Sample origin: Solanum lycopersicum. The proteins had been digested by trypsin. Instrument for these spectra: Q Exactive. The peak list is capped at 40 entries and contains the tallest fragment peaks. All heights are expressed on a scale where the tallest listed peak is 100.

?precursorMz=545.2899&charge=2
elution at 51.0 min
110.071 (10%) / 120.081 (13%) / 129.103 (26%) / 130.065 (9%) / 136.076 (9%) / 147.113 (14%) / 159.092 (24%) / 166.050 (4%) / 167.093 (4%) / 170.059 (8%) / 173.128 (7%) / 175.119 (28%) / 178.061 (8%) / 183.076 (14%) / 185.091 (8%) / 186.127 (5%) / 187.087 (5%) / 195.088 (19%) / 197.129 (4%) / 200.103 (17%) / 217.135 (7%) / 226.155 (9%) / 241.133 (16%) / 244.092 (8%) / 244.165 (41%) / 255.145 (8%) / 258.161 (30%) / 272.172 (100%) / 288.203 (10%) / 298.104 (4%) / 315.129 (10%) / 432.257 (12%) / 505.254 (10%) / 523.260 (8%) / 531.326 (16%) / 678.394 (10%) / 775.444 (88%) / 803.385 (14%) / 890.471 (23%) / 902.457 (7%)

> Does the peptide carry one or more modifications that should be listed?
No, there is none to report.

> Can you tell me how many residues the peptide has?
10 residues in total.

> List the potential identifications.
AQDPFVTGVR
Estimated confidence: almost certain

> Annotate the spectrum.
120.081 -> imm F | 175.119 -> y(1) | 183.076 -> b(2)-NH3 | 200.103 -> b(2) | 298.104 -> b(3)-NH3 | 315.129 -> b(3) | 432.257 -> y(4) | 531.326 -> y(5) | 678.394 -> y(6) | 775.444 -> y(7) | 890.471 -> y(8)